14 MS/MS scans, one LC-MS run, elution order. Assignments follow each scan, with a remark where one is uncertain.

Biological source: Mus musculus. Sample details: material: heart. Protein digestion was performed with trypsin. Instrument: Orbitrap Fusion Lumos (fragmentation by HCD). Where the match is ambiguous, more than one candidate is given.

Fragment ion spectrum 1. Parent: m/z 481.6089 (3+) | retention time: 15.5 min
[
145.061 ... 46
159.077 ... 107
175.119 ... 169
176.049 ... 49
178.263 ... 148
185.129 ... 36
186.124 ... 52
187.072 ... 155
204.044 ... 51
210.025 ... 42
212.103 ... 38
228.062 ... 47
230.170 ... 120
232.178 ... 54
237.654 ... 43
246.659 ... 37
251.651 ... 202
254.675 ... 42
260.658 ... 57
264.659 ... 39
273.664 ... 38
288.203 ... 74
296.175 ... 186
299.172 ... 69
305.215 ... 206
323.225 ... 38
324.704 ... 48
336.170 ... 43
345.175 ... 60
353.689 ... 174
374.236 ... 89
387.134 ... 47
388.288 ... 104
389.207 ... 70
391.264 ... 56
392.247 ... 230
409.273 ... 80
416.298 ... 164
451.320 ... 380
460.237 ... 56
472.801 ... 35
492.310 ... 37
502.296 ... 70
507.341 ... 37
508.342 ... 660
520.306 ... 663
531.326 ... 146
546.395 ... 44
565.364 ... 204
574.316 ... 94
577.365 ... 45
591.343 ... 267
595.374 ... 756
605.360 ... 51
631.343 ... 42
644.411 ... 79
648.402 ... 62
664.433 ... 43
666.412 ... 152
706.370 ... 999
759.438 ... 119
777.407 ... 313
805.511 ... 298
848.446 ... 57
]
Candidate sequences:
  (tmtpro)-SQEGAASGK(tmtpro), probability 0.35
  (tmtpro)-SQEAGASGK(tmtpro), probability 0.30
  (tmtpro)-SQAEGASGK(tmtpro), probability 0.05
The order of two neighbouring residues is in doubt.
Measured neutral mass: 1441.805 Da
Peak annotations under the best match:
y1 451.320
y2 508.342
y2 2+ 254.675
y3 595.374
y4 666.412
b1 392.247
b2 520.306
b4 706.370
b5 777.407
b6 848.446
y3-H2O 577.365
y4-H2O 648.402
y4-H2O 2+ 324.704
b2-H2O 502.296
b3-H2O 631.343
a2 492.310
int SG 145.061
int AS 159.077
int EG 187.072
whole tag 305.215

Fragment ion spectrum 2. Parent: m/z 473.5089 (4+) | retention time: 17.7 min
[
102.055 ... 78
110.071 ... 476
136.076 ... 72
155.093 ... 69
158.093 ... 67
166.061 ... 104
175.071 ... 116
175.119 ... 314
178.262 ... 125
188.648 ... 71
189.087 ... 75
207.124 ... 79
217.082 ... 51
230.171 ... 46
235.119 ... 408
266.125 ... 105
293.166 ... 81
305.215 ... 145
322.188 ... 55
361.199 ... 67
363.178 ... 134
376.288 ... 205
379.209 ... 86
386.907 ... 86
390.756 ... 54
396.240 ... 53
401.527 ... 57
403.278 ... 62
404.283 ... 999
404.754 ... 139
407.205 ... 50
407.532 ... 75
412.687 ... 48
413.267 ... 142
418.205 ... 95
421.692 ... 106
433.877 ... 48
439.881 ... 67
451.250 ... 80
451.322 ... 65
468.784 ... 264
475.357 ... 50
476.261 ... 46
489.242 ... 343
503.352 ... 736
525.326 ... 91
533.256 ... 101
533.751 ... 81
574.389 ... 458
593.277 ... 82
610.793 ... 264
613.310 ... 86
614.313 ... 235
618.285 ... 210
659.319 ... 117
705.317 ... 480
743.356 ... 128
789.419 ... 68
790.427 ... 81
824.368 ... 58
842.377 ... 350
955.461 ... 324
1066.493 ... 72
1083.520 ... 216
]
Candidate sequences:
  (tmtpro)-VVAPHQLHSEANER, probability 0.99
Organism: Mus musculus
Measured neutral mass: 1890.006 Da
Peak annotations:
y1 175.119
y3 418.205
y4 489.242
y5 618.285
y6 705.317
y7 842.377
y7 2+ 421.692
y8 955.461
y9 1083.520
y10 2+ 610.793
y10 3+ 407.532
y11 2+ 659.319
y11 3+ 439.881
b1 404.283
b2 503.352
b3 574.389
b5 2+ 404.754
b6 2+ 468.784
b7 2+ 525.326
b8 3+ 396.240
y1-NH3 158.093
y7-H2O 824.368
y7-H2O 2+ 412.687
y9-NH3 1066.493
y9-H2O 2+ 533.256
y9-NH3 2+ 533.751
a1 376.288
a2 475.357
int SE-CO 189.087
int PH-CO 207.124
int SE 217.082
int PH 235.119
int HQ 266.125
int PHQ 363.178
int HQL 379.209
int PHQL 476.261
immonium E 102.055
immonium H 110.071
whole tag 305.215

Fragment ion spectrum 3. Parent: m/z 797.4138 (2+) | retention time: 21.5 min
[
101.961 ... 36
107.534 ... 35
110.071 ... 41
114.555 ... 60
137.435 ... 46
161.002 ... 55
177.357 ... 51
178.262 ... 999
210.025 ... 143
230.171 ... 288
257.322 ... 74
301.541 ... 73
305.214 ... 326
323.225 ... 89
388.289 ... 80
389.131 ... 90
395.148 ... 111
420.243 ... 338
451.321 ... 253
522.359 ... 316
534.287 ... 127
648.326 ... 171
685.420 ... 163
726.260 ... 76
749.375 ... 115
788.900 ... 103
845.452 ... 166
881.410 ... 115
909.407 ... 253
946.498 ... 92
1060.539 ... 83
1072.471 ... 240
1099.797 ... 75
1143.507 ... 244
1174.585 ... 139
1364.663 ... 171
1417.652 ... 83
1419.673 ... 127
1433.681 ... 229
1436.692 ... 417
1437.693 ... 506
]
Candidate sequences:
  (tmtpro)-DNNTC(cam)YAK(tmtpro), probability 0.99
Organism: Mus musculus
Measured neutral mass: 1592.813 Da
Peak annotations:
y1 451.321
y2 522.359
y3 685.420
y4 845.452
y5 946.498
y6 1060.539
y7 1174.585
b1 420.243
b2 534.287
b3 648.326
b4 749.375
b5 909.407
b6 1072.471
b7 1143.507
a5 881.410
precursor-NH3 2+ 788.900
whole tag 305.214

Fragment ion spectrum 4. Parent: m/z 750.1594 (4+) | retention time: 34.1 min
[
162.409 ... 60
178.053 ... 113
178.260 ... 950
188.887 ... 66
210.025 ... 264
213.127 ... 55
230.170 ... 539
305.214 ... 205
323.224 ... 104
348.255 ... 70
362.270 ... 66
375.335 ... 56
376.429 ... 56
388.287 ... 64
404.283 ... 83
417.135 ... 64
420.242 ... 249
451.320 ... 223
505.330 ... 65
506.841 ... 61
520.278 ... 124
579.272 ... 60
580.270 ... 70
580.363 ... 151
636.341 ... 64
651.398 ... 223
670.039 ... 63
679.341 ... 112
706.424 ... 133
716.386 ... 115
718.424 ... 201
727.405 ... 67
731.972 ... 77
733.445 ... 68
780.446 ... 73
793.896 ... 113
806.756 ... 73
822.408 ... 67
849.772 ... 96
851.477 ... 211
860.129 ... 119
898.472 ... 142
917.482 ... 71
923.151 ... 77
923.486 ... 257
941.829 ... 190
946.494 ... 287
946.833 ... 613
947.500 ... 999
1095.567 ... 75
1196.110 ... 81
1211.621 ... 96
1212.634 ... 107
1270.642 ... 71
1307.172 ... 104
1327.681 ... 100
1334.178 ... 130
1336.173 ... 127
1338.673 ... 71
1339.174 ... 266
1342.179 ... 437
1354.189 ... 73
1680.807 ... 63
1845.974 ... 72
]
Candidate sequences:
  (tmtpro)-DC(cam)VC(cam)K(tmtpro)GEEGAK(tmtpro)AEAEK(tmtpro), probability 0.99
Organism: Mus musculus
Measured neutral mass: 2996.608 Da
Peak annotations:
y1 451.320
y2 580.363
y3 651.398
y4 780.446
y5 851.477
y8 2+ 706.424
y15 3+ 860.129
b1 420.242
b2 580.270
b3 679.341
b5 2+ 636.341
b8 2+ 793.896
b9 2+ 822.408
b11 3+ 716.386
b14 3+ 806.756
b15 3+ 849.772
whole tag 305.214

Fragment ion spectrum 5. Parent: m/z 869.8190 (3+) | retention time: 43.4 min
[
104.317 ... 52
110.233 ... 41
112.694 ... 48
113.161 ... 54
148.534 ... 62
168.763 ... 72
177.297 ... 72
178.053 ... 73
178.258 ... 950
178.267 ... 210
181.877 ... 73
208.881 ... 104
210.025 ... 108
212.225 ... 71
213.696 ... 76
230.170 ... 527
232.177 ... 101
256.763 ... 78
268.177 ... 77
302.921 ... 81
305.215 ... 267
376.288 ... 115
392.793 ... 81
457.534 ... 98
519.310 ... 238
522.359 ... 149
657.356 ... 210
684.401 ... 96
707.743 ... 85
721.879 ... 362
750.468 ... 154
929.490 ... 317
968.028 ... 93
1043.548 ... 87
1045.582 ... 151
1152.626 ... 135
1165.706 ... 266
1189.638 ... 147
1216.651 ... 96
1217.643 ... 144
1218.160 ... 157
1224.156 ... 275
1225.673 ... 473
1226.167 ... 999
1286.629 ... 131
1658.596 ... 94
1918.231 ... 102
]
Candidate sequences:
  (tmtpro)-VDK(tmtpro)VDEERYDVEAK(tmtpro), probability 0.90
Organism: Mus musculus
Measured neutral mass: 2606.435 Da
Peak annotations:
y2 522.359
y4 750.468
y8 2+ 657.356
y9 2+ 721.879
b2 519.310
b5 1165.706
b10 2+ 929.490
b12 2+ 1043.548
a1 376.288
whole tag 305.215

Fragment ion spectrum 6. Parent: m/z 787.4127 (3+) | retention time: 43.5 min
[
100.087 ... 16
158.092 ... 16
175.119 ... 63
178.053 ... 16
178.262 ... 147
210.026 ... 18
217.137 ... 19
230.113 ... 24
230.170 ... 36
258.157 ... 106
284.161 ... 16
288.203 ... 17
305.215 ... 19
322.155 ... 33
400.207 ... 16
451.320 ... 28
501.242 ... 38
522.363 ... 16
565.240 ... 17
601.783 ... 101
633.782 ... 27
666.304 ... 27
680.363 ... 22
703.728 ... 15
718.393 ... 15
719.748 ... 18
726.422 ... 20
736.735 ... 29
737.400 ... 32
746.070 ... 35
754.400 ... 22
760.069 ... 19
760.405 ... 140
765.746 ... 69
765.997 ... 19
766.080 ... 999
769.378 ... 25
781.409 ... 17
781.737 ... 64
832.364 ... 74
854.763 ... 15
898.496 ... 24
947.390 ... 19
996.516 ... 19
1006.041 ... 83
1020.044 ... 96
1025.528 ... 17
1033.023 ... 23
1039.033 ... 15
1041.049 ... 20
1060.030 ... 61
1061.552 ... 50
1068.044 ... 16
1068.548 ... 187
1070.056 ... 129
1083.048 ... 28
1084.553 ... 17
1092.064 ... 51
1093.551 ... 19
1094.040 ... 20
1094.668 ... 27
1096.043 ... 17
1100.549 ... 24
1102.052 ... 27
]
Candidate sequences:
  (tmtpro)-K(tmtpro)VEEVRDAMENEM(ox)R, probability 0.90
Organism: Mus musculus
Measured neutral mass: 2359.216 Da
Peak annotations:
y1 175.119
y2 322.155
y4 565.240
y10 2+ 633.782
b4 1094.668
b10 2+ 898.496
b12 2+ 1020.044
b13 2+ 1093.551
y1-NH3 158.092
y2-CH4SO 258.157
y4-CH4SO 501.242
y7-CH4SO 832.364
y8-CH4SO 947.390
y10-CH4SO 2+ 601.783
b13-H2O 2+ 1084.553
precursor-CH4SO 3+ 766.080
precursor-H2O 3+ 781.409
precursor-NH3 3+ 781.737
whole tag 305.215

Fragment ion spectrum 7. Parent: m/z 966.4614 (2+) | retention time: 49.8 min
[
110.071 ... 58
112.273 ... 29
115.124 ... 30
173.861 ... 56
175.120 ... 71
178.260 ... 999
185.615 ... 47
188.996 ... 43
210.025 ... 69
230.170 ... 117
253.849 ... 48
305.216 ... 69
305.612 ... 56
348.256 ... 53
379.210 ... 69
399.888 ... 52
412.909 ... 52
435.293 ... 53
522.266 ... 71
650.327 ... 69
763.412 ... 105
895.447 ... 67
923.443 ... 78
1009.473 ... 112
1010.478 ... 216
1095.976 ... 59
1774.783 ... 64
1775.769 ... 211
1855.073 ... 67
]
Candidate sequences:
  (tmtpro)-GC(cam)QLC(cam)PPYGSEGFR, probability 0.90
Organism: Mus musculus
Measured neutral mass: 1930.908 Da
Peak annotations:
y1 175.120
y3 379.210
y9 1009.473
b2 522.266
b3 650.327
b4 763.412
b5 923.443
a5 895.447
whole tag 305.216

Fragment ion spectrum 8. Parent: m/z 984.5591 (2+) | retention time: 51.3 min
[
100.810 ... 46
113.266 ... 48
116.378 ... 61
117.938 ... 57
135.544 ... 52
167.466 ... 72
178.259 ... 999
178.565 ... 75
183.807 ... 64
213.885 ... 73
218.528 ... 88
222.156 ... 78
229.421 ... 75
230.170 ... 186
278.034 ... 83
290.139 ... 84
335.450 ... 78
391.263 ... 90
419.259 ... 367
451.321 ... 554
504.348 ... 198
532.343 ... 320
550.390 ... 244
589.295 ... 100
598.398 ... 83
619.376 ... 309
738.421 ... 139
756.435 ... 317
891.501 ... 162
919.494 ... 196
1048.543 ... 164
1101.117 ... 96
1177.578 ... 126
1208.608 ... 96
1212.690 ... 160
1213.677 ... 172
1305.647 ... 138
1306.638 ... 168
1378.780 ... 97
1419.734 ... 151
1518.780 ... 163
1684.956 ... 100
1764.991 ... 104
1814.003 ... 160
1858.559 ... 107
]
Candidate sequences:
  (tmtpro)-NISHYEEQLVK(tmtpro), probability 0.99
Organism: Mus musculus
Measured neutral mass: 1967.104 Da
Peak annotations:
y1 451.321
y2 550.390
y7 1212.690
b1 419.259
b2 532.343
b3 619.376
b4 756.435
b5 919.494
b6 1048.543
b7 1177.578
b7 2+ 589.295
b8 1305.647
b4-H2O 738.421
a1 391.263
a2 504.348
a5 891.501

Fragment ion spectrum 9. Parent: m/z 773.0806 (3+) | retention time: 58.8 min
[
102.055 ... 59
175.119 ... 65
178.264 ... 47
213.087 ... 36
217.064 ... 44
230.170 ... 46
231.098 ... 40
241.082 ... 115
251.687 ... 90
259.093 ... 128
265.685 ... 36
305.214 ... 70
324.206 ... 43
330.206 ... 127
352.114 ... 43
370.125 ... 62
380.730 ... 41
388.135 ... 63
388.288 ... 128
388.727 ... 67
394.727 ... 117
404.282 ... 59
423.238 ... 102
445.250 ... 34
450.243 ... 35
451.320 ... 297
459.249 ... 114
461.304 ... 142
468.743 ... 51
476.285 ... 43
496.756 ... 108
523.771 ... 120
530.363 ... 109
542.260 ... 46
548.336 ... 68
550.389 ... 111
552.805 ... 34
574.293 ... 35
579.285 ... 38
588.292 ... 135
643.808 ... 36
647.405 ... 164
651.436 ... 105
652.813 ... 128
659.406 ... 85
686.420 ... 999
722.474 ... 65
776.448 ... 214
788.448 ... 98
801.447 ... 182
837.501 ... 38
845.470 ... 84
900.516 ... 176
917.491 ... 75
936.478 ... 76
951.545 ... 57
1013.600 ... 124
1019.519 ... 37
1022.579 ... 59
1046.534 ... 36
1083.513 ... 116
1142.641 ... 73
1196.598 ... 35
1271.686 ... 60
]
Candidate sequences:
  (tmtpro)-VSGVEC(cam)M(ox)IVANDATVK(tmtpro), probability 0.90
Organism: Mus musculus
Measured neutral mass: 2316.220 Da
Peak annotations:
y1 451.320
y2 550.389
y3 651.436
y4 722.474
y5 837.501
y6 951.545
y7 1022.579
b1 404.282
b3 548.336
b4 647.405
b5 776.448
b6 936.478
b7 1083.513
b8 1196.598
b7-CH4SO 1019.519
immonium E 102.055
whole tag 305.214

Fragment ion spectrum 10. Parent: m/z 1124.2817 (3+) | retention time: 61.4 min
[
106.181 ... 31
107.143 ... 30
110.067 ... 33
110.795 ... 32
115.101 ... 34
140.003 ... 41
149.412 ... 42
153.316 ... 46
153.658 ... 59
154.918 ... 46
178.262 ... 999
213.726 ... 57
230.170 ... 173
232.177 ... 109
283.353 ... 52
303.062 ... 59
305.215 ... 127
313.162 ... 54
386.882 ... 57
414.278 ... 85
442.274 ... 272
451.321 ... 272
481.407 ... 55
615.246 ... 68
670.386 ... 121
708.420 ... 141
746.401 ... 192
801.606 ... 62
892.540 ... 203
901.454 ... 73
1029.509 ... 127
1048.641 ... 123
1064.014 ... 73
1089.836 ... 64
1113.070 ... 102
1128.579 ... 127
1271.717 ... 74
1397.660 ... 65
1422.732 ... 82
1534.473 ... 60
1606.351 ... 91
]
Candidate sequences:
  (tmtpro)-HIDC(cam)AQVYQNEK(tmtpro)EVGVALQEK(tmtpro), probability 0.90
Organism: Mus musculus
Measured neutral mass: 3369.823 Da
Peak annotations:
y1 451.321
y3 708.420
y5 892.540
y7 1048.641
b1 442.274
b3 670.386
b5 901.454
b6 1029.509
b7 1128.579
a1 414.278
whole tag 305.215

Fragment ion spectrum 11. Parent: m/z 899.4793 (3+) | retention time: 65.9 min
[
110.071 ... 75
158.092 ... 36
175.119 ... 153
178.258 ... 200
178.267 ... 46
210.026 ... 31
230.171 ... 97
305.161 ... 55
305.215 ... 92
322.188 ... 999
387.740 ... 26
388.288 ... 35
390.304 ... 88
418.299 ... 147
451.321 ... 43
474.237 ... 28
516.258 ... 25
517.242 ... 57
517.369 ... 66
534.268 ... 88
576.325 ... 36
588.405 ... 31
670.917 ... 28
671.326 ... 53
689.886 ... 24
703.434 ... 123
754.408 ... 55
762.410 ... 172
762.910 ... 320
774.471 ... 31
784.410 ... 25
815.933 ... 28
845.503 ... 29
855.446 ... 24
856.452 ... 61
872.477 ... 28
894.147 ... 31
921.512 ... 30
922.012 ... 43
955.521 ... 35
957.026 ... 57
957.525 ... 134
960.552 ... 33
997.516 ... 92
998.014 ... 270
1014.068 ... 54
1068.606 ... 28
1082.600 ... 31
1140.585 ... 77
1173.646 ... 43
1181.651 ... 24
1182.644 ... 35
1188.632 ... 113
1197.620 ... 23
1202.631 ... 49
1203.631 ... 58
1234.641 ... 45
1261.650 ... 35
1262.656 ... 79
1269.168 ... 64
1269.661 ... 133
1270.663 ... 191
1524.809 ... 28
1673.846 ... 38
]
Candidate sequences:
  (tmtpro)-IVADAANVDGRENLVAIHPDFR, probability 0.90
Organism: Mus musculus
Measured neutral mass: 2695.416 Da
Peak annotations:
y1 175.119
y2 322.188
y4 534.268
y5 671.326
y6 784.410
y7 855.446
y10 1181.651
y13 2+ 762.410
y18 2+ 997.516
b1 418.299
b2 517.369
b3 588.405
b4 703.434
b5 774.471
b6 845.503
b9 1173.646
b15 2+ 921.512
b16 2+ 957.026
y1-NH3 158.092
y2-NH3 305.161
y4-H2O 516.258
y4-NH3 517.242
a1 390.304
immonium H 110.071
whole tag 305.215
b15 2+ isotope 922.012
y10 isotope 1182.644

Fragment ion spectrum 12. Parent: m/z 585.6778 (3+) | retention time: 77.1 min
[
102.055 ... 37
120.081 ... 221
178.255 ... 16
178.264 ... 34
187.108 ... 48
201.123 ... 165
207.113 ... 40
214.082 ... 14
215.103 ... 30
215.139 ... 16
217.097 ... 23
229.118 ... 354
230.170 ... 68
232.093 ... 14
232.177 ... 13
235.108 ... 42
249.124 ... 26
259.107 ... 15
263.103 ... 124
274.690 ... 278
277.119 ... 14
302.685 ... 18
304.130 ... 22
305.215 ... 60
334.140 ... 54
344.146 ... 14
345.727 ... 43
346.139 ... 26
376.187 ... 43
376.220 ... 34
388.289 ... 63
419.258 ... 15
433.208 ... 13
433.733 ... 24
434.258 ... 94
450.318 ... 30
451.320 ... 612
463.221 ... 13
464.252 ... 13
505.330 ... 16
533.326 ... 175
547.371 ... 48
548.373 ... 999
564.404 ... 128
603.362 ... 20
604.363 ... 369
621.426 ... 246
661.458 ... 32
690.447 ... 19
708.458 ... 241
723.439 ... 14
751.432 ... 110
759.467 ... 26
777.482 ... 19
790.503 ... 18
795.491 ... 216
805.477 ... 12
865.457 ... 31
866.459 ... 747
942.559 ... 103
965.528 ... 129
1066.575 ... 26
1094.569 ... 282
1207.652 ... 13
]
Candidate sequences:
  (tmtpro)-EVAFDVEIPK(tmtpro), probability 0.99
Organism: Mus musculus
Measured neutral mass: 1754.012 Da
Peak annotations:
y1 451.320
y2 548.373
y2 2+ 274.690
y3 661.458
y4 790.503
b1 434.258
b2 533.326
b3 604.363
b4 751.432
b5 866.459
b6 965.528
b7 1094.569
b8 1207.652
a2 505.330
a4 723.439
a7 1066.575
int DV-CO 187.108
int VE-CO 201.123
int DV 215.103
int VE 229.118
int FD-CO 235.108
int FD 263.103
int AFD 334.140
int DVE 344.146
int VAFD 433.208
immonium E 102.055
immonium F 120.081
whole tag 305.215

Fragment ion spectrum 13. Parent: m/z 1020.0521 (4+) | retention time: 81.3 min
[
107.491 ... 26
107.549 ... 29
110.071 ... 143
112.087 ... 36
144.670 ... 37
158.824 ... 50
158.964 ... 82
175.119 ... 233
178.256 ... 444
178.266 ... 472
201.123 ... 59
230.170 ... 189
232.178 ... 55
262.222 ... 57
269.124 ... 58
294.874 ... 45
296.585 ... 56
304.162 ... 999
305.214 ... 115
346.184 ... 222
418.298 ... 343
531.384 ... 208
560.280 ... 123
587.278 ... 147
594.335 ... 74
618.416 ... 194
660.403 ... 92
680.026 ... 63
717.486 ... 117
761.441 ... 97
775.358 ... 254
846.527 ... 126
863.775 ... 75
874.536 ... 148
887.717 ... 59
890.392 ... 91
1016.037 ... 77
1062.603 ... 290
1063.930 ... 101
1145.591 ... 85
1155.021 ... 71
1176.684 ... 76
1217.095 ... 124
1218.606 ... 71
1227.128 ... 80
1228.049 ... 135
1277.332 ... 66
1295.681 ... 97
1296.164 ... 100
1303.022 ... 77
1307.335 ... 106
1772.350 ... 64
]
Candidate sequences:
  (tmtpro)-LISVETDIVVDHYK(tmtpro)EEK(tmtpro)FEDTSPADER, probability 0.90
Organism: Mus musculus
Measured neutral mass: 4076.179 Da
Peak annotations:
y1 175.119
y2 304.162
y5 587.278
y7 775.358
y8 890.392
y16 3+ 863.775
b1 418.298
b2 531.384
b3 618.416
b4 717.486
b5 846.527
b7 1062.603
int IS 201.123
immonium H 110.071
immonium R-NH3 112.087
whole tag 305.214

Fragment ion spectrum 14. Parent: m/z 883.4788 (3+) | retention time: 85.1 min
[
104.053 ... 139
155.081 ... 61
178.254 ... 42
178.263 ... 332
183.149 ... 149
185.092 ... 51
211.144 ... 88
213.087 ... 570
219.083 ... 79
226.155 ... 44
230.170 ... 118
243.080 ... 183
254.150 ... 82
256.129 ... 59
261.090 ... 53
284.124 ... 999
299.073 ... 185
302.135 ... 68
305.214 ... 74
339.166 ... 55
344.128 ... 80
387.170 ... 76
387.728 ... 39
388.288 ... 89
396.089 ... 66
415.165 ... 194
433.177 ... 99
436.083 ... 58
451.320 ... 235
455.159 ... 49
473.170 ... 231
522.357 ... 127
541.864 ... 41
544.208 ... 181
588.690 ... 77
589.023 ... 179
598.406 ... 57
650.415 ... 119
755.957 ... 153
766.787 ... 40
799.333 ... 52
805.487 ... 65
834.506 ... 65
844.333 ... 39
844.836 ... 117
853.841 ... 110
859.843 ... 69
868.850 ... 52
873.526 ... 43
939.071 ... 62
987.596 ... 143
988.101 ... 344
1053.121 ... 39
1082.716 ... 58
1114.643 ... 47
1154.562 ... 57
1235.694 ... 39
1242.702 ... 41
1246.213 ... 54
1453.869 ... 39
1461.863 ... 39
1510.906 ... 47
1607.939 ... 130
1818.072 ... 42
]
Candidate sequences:
  (ac)-SMPDAMPLPGVGEELK(tmtpro)QAK(tmtpro), probability 0.99
Organism: Mus musculus
Measured neutral mass: 2647.415 Da
Peak annotations:
y1 451.320
y2 522.357
y3 650.415
y4 1082.716
y4 2+ 541.864
y5 2+ 598.406
y8 1510.906
y8 2+ 755.957
y9 2+ 805.487
y12 2+ 939.071
y13 2+ 987.596
y14 2+ 1053.121
b2 261.090
b4 473.170
b5 544.208
y11-H2O 2+ 873.526
b2-H2O 243.080
b4-H2O 455.159
int PGV 254.150
int PDA 284.124
int MPD 344.128
int MPDA 415.165
immonium M 104.053
whole tag 305.214